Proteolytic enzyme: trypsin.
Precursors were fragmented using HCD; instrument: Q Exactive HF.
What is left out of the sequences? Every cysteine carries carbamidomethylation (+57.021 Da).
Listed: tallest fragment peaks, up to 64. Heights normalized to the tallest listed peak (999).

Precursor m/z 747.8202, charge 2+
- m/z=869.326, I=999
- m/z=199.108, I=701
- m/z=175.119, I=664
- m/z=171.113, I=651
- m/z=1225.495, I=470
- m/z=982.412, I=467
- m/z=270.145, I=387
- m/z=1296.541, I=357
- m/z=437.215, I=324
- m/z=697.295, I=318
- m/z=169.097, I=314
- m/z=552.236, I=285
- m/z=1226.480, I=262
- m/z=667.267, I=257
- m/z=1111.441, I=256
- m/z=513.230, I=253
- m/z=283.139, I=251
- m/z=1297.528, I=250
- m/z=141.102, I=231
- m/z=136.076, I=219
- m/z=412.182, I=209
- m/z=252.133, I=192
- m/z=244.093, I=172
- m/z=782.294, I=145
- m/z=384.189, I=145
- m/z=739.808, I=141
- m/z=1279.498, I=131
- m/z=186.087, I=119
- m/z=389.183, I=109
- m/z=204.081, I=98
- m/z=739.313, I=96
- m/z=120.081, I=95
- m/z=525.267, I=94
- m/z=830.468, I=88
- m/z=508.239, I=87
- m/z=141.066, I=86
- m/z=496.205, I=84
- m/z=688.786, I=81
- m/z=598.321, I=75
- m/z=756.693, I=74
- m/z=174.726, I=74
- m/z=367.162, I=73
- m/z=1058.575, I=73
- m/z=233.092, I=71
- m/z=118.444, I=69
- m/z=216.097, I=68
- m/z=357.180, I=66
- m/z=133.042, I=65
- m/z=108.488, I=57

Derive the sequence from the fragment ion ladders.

The 2+ precursor at m/z 747.8202 corresponds to a neutral mass of 1493.626 Da.

y ions read from the C-terminal end; the starting point is water plus a proton (19.018):
y1 175.119: +156.101 = R
y3 437.215: +262.096 = a gap (could be D + F, or M + M, in either order)
y4 552.236: +115.021 = D
y5 667.267: +115.031 = D
y6 782.294: +115.027 = D
y7 869.326: +87.032 = S
y8 982.412: +113.086 = L/I
y10 1225.495: +243.083 = a gap (could be D + Q, or E + N, or G + W, in either order)
y11 1296.541: +71.046 = A
MH+ minus the last y ion: 198.09 = a gap (could be P + T, in either order)

b-ion series, N-terminus onward, starting at 1.007 (a proton):
b2 199.108: +198.101 = a gap (could be P + T, in either order)
b3 270.145: +71.037 = A
b4 384.189: +114.044 = N
b5 513.230: +129.041 = E

What the steps support is [198.101]ANELSDDD[262.096]R; they leave the rest open. Read L as L or I.

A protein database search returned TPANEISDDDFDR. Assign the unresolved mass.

TP accounts for the 198.101 gap (calc. 198.100).
FD accounts for the 262.096 gap (calc. 262.095).
Whole peptide: calculated 1493.627 Da, measured 1493.626.

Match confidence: almost certain
Annotated peaks: 120.081: F immonium | 141.102: PA-28 internal | 169.097: PA internal | 171.113: a2 | 175.119: y1 | 186.087: AN internal | 199.108: b2 | 216.097: NE-28 internal | 244.093: NE internal | 252.133: b3-18 | 270.145: b3 | 283.139: PAN internal | 367.162: b4-17 | 384.189: b4 | 412.182: PANE internal | 437.215: y3 | 496.205: b5-17 | 513.230: b5 | 525.267: PANEI internal | 552.236: y4 | 667.267: y5 | 688.786: y12-17^2 | 697.295: y12^2 | 739.313: prec-17^2 | 739.808: prec-17^2+i | 782.294: y6 | 869.326: y7 | 982.412: y8 | 1225.495: y10 | 1279.498: y11-17 | 1296.541: y11